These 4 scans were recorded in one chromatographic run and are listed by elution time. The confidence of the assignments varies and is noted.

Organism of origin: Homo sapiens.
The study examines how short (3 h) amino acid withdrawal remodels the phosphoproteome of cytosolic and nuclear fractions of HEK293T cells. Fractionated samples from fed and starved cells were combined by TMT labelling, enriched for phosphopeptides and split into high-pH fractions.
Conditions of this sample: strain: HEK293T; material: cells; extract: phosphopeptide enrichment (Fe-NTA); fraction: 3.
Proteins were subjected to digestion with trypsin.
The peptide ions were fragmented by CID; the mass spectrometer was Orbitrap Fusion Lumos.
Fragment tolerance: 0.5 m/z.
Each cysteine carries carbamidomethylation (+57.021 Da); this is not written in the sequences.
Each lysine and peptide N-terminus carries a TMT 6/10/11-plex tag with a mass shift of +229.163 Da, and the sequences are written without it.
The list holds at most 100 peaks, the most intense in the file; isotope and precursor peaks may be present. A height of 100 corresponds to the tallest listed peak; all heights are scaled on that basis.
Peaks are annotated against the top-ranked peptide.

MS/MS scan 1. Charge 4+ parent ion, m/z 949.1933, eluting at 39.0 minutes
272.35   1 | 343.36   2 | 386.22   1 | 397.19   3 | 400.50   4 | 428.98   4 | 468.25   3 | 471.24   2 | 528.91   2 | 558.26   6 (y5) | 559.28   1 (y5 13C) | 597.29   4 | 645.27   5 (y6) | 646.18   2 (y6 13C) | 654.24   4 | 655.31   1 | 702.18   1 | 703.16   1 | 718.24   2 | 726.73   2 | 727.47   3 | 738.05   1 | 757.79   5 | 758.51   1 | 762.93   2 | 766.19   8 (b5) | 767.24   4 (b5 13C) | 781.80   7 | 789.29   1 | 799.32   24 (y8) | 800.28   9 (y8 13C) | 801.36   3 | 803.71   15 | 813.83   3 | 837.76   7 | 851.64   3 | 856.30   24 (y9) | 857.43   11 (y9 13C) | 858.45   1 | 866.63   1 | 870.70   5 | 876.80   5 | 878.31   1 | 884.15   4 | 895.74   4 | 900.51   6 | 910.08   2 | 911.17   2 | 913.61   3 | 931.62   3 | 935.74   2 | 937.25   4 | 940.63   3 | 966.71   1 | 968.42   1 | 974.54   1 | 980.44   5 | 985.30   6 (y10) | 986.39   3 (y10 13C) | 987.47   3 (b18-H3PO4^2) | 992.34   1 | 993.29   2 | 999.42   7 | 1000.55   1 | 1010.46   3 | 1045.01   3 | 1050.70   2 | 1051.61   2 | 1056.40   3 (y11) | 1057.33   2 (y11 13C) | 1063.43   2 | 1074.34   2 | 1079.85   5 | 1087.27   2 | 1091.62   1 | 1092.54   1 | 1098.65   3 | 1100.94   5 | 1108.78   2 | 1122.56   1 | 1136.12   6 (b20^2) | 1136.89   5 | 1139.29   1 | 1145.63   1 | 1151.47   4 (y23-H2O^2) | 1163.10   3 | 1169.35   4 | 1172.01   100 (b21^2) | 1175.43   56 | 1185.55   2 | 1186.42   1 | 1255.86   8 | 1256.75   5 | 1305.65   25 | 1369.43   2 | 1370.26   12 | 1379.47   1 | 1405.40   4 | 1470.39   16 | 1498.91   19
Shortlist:
  SS(+79.97)PGQPEAGPEGAQERPSQAAPAVEAEGPGSSQAPR 0.75
  S(+79.97)SPGQPEAGPEGAQERPSQAAPAVEAEGPGSSQAPR 0.25

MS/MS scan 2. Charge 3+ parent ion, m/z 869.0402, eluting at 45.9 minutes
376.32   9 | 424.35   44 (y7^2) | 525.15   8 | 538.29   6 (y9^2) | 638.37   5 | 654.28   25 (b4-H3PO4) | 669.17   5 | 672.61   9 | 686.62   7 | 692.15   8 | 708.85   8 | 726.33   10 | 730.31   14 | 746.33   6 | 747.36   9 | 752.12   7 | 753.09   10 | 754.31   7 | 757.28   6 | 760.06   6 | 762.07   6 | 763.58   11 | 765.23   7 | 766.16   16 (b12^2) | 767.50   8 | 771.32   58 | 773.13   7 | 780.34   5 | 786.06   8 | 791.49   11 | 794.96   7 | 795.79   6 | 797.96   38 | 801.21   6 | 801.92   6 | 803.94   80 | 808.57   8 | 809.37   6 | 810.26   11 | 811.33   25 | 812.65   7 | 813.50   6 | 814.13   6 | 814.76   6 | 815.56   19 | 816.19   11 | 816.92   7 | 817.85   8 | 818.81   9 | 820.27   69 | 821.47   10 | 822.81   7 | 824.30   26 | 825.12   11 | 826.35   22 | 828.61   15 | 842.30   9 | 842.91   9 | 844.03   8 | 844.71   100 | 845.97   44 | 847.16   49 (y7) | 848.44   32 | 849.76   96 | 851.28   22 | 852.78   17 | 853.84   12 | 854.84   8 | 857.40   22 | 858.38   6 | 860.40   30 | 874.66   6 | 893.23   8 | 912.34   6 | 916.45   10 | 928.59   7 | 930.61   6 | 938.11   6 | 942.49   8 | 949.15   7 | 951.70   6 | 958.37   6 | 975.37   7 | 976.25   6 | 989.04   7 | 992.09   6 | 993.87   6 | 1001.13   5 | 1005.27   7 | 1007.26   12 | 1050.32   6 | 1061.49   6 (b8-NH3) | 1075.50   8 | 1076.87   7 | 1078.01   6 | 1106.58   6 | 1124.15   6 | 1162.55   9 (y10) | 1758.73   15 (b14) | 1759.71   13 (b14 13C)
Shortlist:
  QQS(+79.97)VPAASSYDSPMPPSM(+15.99)EDR 0.45
  QQSVPAAS(+79.97)SYDSPMPPSM(+15.99)EDR 0.15
  QQSVPAASSY(+79.97)DSPMPPSM(+15.99)EDR 0.10
  QQSVPAASS(+79.97)YDSPMPPSM(+15.99)EDR 0.05

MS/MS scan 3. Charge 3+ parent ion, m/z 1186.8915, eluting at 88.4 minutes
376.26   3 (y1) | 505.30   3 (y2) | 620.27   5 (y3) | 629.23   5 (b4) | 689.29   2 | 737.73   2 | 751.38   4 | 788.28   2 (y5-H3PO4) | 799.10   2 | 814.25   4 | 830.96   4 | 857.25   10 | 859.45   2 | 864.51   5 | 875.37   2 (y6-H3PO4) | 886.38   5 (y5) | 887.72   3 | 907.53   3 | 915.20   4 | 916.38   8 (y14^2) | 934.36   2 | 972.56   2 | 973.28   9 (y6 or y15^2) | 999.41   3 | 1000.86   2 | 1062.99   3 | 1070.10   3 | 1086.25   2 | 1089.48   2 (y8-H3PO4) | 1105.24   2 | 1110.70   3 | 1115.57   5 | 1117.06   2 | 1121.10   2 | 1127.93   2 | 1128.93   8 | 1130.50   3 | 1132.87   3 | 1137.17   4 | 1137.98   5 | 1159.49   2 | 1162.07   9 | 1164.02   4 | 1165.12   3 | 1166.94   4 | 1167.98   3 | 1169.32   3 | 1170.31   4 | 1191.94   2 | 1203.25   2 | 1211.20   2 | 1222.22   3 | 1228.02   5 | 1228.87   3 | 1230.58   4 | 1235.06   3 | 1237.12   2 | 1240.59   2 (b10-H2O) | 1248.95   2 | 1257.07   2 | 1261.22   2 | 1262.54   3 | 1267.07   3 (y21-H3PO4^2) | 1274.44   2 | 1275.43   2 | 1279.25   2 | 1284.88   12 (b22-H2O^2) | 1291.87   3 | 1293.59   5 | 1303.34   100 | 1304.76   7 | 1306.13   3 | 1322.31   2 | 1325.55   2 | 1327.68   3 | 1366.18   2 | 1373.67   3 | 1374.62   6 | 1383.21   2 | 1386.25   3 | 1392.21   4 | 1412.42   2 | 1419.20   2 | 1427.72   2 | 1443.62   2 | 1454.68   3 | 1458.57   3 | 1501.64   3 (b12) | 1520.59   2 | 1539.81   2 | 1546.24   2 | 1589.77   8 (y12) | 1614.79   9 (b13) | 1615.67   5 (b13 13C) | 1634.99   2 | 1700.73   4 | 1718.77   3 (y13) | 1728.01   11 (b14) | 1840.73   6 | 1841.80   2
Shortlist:
  SQALGNQNSENEILLEGDDDTLSS(+79.97)VDEK 0.90
  SQALGNQNSENEILLEGDDDTLS(+79.97)SVDEK 0.05
Precursor mass error: -3.8 ppm | Cleavages seen: 10 of 27

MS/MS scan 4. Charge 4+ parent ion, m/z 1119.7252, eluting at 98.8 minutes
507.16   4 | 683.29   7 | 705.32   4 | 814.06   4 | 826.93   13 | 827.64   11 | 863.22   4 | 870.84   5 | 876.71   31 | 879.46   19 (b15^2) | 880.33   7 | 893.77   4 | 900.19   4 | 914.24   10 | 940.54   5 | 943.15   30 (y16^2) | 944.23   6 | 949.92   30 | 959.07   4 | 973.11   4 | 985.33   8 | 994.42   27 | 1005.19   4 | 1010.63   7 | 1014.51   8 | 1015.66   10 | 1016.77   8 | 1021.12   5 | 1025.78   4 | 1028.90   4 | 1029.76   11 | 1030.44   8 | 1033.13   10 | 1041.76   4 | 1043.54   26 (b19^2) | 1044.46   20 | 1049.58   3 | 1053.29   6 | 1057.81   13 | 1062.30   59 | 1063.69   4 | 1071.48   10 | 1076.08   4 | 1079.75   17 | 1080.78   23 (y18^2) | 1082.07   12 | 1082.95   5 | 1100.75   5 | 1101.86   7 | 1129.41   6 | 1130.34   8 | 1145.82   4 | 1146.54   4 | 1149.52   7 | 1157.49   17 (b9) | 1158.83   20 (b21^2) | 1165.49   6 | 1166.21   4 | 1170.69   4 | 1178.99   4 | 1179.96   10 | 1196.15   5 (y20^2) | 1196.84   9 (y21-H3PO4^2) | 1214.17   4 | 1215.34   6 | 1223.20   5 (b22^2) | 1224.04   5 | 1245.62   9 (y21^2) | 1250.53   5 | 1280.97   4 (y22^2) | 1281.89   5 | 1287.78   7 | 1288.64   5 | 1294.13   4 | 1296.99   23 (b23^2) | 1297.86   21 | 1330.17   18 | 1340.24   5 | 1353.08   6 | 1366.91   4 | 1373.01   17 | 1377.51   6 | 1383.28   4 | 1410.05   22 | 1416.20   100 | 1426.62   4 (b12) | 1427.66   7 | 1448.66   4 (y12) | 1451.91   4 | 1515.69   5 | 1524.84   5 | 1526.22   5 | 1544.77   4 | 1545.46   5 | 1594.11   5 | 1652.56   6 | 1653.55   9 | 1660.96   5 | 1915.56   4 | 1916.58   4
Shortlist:
  LGLGIDEDDPTADDTSAAVTEEM(+15.99)PPLEGDDDTS(+79.97)RMEEVD 0.60
  LGLGIDEDDPTADDTSAAVTEEM(+15.99)PPLEGDDDT(+79.97)SRMEEVD 0.25
  LGLGIDEDDPTADDTSAAVTEEMPPLEGDDDT(+79.97)SRM(+15.99)EEVD 0.05